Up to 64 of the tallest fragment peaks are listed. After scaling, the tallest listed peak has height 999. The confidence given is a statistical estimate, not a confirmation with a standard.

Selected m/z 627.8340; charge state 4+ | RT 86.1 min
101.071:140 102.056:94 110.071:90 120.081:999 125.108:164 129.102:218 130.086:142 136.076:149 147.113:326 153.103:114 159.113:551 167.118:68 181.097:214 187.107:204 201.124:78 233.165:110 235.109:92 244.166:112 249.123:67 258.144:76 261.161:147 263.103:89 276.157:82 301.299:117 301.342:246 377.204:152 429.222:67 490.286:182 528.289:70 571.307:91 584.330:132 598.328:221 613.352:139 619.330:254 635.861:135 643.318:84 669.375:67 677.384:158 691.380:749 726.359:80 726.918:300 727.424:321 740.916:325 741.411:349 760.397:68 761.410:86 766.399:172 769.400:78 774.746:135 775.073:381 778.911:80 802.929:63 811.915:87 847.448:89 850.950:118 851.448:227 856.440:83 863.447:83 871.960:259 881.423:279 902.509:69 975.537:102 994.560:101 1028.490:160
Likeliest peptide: SVTPSRIRENIQVFDFELTEK
Probability correct: 0.99
Chemical formula: C111H178N30O36; Theoretical neutral mass: 2507.3020 Da; Precursor error: +1.9 ppm; Bond coverage: 10 of 20; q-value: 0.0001; Residues whose order the peaks leave open: S1-V2, T3-Q12
Peak assignments: 101.071 = Q immonium; 102.056 = E immonium; 120.081 = F immonium; 129.102 = y1-H2O; 130.086 = y1-NH3; 147.113 = y1; 159.113 = a2; 187.107 = b2; 201.124 = internal VT; 235.109 = internal FD-CO; 258.144 = y2-H2O; 263.103 = internal FD; 276.157 = y2; 377.204 = y3; 490.286 = y4; 619.330 = y5; 691.380 = b12^2; 740.916 = b13^2; 741.411 = b13^2 M+1; 766.399 = y6; 774.746 = y19^3; 863.447 = b15-NH3^2; 871.960 = b15^2; 881.423 = y7; 1028.490 = y8
Probably co-isolated: RGTGGVDTAATGSVFDISNLDRLGK (4+, m/z 627.58): 429.222 = b5; 528.289 = b6; 643.318 = b7; 902.509 = y8

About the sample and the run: The origin of the sample is Mus musculus. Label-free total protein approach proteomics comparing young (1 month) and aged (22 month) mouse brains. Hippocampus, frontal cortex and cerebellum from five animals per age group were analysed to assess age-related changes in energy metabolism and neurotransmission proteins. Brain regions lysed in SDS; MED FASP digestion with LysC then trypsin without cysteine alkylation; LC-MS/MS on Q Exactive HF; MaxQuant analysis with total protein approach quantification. Experimental condition: strain: C57BL/10J; extract: SDS lysate, MED FASP LysC and trypsin digest. Digestion was done with trypsin. Fragmentation: HCD; instrument: Q Exactive HF.